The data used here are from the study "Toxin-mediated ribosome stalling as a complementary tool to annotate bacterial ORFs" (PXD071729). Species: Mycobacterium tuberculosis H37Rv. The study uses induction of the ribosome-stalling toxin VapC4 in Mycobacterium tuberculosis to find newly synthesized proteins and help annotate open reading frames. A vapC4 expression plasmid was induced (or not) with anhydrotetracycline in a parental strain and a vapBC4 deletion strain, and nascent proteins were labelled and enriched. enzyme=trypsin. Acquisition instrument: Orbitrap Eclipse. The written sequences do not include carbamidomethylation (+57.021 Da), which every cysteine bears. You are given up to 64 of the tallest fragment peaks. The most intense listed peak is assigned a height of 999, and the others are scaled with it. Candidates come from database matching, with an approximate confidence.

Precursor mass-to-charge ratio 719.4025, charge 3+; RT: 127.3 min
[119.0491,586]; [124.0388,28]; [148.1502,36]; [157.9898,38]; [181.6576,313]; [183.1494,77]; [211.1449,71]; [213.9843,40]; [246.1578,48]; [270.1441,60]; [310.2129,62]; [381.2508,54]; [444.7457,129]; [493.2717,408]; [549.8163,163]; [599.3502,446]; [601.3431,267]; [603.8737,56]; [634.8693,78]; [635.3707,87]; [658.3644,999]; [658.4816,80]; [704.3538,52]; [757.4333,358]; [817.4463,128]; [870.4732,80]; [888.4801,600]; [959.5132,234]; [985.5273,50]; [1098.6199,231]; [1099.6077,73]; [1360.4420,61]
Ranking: {"TPAVTSFIAPLVAMVGGGQLAR": "99%"}
Molecular formula: C97H162N26O27S; Bonds covered: 12 of 21; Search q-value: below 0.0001; Species: Mycobacterium tuberculosis; Observed mass: 2155.186 Da; Stretches of unproven order: T1-A3, V4-F7, G17-L20, A21-R22
Fragment ions:
| m/z | ion |
|---|---|
| 183.1494 | internal PL-CO |
| 211.1449 | internal PL |
| 246.1578 | y2+ |
| 270.1441 | b3+ |
| 310.2129 | internal PLV |
| 381.2508 | internal APLV |
| 444.7457 | y9++ |
| 601.3431 | y6+ |
| 634.8693 | y13++ |
| 635.3707 | y13++ 13C |
| 658.3644 | y7+ |
| 704.3538 | b7+ |
| 757.4333 | y8+ |
| 817.4463 | b8+ |
| 870.4732 | b9-H2O+ |
| 888.4801 | b9+ |
| 959.5132 | y10+ |
| 985.5273 | b10+ |
| 1098.6199 | b11+ |